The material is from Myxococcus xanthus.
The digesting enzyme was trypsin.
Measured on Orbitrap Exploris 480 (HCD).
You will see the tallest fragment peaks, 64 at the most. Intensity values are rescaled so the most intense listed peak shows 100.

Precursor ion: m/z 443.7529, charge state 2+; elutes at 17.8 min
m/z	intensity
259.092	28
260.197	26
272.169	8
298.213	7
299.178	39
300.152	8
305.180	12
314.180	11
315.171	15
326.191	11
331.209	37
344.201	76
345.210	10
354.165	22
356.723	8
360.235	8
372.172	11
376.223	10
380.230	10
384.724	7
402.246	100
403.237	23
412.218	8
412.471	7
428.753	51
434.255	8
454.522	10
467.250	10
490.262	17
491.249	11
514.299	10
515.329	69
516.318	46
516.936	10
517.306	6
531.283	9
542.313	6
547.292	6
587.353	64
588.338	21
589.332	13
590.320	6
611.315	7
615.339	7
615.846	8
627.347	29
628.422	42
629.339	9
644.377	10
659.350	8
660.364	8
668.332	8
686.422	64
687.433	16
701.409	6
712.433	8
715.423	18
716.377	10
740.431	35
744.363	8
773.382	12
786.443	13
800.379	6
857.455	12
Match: AEVALLDR [almost certain]
PTMs: none; Matched intensity: 17%; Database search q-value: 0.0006; Protein: Ribosome-binding ATPase YchF (ychF, A0A7Y4IQV7); Protein positions: 163-170; Organism: Myxococcus xanthus; Neutral mass: 885.491 Da
Identified fragments: {"300.152": "b3", "403.237": "y3", "516.318": "y4", "587.353": "y5", "686.422": "y6"}
Probable co-eluting peptide: VLREELVNAASK (3+, m/z 443.59): y3 305.180, y4 376.223, y5 490.262, y6 589.332, b5 627.347, b6 740.431